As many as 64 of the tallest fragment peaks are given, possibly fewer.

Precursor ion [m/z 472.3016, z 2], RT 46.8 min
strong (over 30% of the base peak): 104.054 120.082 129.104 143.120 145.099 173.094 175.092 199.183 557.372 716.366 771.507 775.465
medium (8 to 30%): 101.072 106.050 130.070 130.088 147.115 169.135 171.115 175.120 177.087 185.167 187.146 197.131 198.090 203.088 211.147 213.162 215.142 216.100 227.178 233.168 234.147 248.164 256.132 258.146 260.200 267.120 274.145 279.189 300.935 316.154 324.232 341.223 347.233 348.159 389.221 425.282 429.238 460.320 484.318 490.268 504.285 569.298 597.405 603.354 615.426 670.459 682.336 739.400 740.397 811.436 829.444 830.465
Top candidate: TATLPLISK
Conf.: secure
Elemental formula: C43H78N10O13
Precursor error: +14.5 ppm
Protein match: tRNA(Met) cytidine acetate ligase (tmcAL, A0AB35FXI6)
Protein positions: 340-348
Protein's organism: Leuconostoc gelidum
Precursor neutral mass: 942.589 Da
Order taken from the database: T1-A2
Identified fragments:
147.12	y1 +K
234.15	y2 +S
347.23	y3 +I
460.32	y4 +L
557.37	y5 +P
279.19	y5^2
670.46	y6 +L
771.51	y7 +T
173.09	b2 +TA
274.15	b3 +T
129.10	y1-18
130.09	y1-17
256.13	b3-18
145.10	a2
324.23	internal LPL
425.28	internal TLPL

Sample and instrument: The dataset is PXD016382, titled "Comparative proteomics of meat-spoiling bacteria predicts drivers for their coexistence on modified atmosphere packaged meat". Experimental condition: material: bacterial cells; medium: meat simulation medium; time: exponential growth phase. Proteolysis: trypsin. The measurements used Q Exactive HF-X as the mass spectrometer and HCD for fragmentation.